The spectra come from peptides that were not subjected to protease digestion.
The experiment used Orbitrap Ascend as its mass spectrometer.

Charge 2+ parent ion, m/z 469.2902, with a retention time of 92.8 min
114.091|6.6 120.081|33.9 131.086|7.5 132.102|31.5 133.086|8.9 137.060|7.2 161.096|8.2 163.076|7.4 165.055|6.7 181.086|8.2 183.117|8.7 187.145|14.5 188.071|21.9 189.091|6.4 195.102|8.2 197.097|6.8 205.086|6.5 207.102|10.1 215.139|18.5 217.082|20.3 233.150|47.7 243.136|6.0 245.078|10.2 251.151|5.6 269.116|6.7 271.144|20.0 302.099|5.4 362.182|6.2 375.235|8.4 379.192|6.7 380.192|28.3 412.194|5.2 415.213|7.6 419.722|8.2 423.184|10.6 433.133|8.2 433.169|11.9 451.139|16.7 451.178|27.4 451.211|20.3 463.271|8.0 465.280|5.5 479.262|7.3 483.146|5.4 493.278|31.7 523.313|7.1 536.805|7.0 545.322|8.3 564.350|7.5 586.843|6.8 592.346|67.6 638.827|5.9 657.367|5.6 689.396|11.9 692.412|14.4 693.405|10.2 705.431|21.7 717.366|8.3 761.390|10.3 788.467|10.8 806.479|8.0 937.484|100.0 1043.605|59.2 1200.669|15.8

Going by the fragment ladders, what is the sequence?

The precursor sits at m/z 469.2902 with charge 2+, so the neutral mass is 936.566 Da.

From a start of one proton (1.007), the b ions read from the N-terminal end:
b2 243.136: +242.129 = tentatively E + L/I, or K + N, order unknown
b3 380.192: +137.056 = H
b4 493.278: +113.086 = L/I
b5 592.346: +99.068 = V
b6 705.431: +113.085 = L/I
b7 806.479: +101.048 = T
Last b -> MH+ - H2O (whole peptide): 113.08 = L/I

Result: [242.129]HLVLTL, incomplete where a mass is shown. Read L as L or I.

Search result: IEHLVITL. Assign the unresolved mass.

242.129: IE, 242.127 by calculation
Peptide mass: 936.564 Da (calculated).

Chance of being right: 99%
Matched peaks: 114.091 y1-18, 132.102 y1, 215.139 a2, 233.150 y2, 243.136 b2, 362.182 b3-18, 380.192 b3, 465.280 a4, 479.262 int(EHLV), 493.278 b4, 564.350 a5, 592.346 b5, 705.431 b6, 788.467 b7-18, 806.479 b7